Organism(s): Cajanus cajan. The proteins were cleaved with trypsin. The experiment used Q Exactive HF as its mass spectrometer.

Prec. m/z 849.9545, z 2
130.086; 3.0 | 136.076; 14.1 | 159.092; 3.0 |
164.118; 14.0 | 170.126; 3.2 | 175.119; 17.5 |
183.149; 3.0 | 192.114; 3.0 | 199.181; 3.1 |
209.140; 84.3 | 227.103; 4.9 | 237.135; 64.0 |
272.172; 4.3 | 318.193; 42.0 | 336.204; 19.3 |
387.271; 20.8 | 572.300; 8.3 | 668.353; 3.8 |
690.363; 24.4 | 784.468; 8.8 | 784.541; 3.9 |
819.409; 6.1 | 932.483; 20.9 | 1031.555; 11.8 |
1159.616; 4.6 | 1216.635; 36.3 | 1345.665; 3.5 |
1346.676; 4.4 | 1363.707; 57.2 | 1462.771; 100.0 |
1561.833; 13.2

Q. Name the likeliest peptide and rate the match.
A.
1) HVVFGQVLEGMDIVR, probability 99%

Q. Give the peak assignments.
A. y1 = 175.12, a2 = 209.14, b2 = 237.14, b3-H2O = 318.19, b3 = 336.20, y3 = 387.27, b6 = 668.35, y6 = 690.36, y7 = 819.41, y8 = 932.48, y9 = 1031.56, y10 = 1159.62, y11 = 1216.64, y12-NH3 = 1346.68, y12 = 1363.71, y13 = 1462.77, y14 = 1561.83

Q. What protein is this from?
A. Peptidyl-prolyl cis-trans isomerase (KK1_008268, A0A151U8E3), residues 66 to 80.

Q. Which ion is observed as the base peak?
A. Peak at m/z 1462.771, assigned y13: the last 13 residues (VFGQVLEGMDIVR), charge 1+.

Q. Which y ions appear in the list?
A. y1, y3, y6, y7, y8, y9, y10, y11, y12, y13 and y14.

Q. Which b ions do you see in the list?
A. b2, b3 and b6.